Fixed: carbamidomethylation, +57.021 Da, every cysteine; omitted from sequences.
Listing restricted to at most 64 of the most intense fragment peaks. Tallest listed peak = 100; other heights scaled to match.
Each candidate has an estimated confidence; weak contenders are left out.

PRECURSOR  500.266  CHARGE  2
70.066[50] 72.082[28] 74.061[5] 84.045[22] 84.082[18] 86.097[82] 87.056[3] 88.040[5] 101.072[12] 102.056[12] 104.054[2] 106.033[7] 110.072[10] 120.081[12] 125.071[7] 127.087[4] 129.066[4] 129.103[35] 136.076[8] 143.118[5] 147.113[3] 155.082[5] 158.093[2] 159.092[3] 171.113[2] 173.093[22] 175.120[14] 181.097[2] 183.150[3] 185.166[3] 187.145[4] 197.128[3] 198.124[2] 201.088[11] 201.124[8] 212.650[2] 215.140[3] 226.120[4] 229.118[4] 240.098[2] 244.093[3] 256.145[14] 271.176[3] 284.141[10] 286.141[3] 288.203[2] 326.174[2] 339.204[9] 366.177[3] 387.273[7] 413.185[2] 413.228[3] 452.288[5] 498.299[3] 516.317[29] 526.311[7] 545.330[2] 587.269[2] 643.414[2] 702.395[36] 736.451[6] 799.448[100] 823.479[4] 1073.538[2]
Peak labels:
799.448 → y6
86.097 → immonium L/I
70.066 → immonium P
702.395 → y5
516.317 → y4
72.082 → immonium V
84.045 → immonium E-H2O
173.093 → a2
175.120 → y1
256.145 → int. PW-CO
102.056 → immonium E
201.088 → b2
284.141 → int. PW
201.124 → int. EV-CO
387.273 → y3
229.118 → int. EV
271.176 → y2-NH3
159.092 → immonium W
413.185 → int. EPW
288.203 → y2
158.093 → y1-NH3
ID: AEPWEVLR
Conf.: 0.99
Lower-ranked matches: nothing close
Modifications: none; Molecular formula: C46H70N12O13; Theoretical neutral mass: 998.5185 Da; Intensity explained: 66%; Bond coverage: 6 of 7; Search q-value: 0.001; Source protein: ATP-binding protein (HWQ14_16315, A0A7H8UGQ3); Protein positions: 401-408; Organism: Enterobacter cloacae; Order not shown by the fragments: A1-E2

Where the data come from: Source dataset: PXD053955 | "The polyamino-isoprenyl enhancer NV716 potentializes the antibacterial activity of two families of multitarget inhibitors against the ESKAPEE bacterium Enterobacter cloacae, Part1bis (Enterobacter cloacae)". The origin of the sample is Enterobacter cloacae. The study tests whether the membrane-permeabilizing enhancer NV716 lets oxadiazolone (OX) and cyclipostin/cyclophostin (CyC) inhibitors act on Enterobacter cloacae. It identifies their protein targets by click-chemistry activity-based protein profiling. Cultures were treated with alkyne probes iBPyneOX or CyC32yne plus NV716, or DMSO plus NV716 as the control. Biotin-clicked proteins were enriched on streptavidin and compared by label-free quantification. Cells treated overnight with probe plus NV716 were bead-lysed, clicked to desthiobiotin-PEG3-azide and enriched on streptavidin. Proteins ran briefly into a NuPAGE gel and were trypsin digested. LC-MS/MS ran on a Q Exactive Plus with HCD, label-free quantification. Sample details: strain: ATCC 23355; material: cell lysate; extract: streptavidin enrichment of click-labelled proteins. Protease: trypsin. The experiment used Q Exactive Plus as its mass spectrometer. Note that fragments of known charge are reported as if singly charged.